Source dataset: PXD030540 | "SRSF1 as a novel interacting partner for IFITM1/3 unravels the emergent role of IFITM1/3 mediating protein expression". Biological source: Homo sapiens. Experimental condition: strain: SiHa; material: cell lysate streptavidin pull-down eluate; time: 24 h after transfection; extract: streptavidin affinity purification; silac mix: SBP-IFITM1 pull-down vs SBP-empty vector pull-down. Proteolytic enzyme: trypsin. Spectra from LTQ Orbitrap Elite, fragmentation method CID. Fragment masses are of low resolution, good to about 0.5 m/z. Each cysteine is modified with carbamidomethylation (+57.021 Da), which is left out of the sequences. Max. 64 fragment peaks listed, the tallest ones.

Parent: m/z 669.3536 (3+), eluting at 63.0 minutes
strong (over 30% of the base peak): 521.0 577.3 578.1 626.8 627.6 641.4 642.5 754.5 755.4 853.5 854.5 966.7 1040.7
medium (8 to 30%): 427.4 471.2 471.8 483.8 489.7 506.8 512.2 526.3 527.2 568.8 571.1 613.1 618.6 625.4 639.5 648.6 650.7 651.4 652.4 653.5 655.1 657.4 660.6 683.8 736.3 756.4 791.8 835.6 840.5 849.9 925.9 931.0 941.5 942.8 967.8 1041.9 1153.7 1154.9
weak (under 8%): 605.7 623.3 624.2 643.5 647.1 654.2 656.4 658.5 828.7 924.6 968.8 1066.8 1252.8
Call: IDALNENK[Carbamyl]VLVLDTDYK (fairly confident, 90%)
Monoisotopic mass: 2005.0368 Da
Mass error: +1.1 ppm
Intensity explained: 64%
Protein match: Beta-lactoglobulin (LGB, P02754)
Measured neutral mass: 2005.039 Da
Order not shown by the fragments: I1-N5, N7-K8, D15-K17
Matched peaks: 754.5 -> y6, 641.4 -> y5, 853.5 -> y7, 626.8 -> b11^2, 577.3 -> b10^2, 521.0 -> b9^2, 966.7 -> y8, 1040.7 -> b9, 755.4 -> y6+i, 854.5 -> y7+i, 642.5 -> y5+i, 941.5 -> b8, 1153.7 -> b10, 967.8 -> y8+i, 471.2 -> b8^2, 1041.9 -> b9+i, 683.8 -> b12^2, 527.2 -> b5, 483.8 -> y8^2, 791.8 -> b14^2, 526.3 -> y4, 1154.9 -> b10+i, 427.4 -> y7^2, 656.4 -> b6, 1252.8 -> b11, 623.3 -> y5-H2O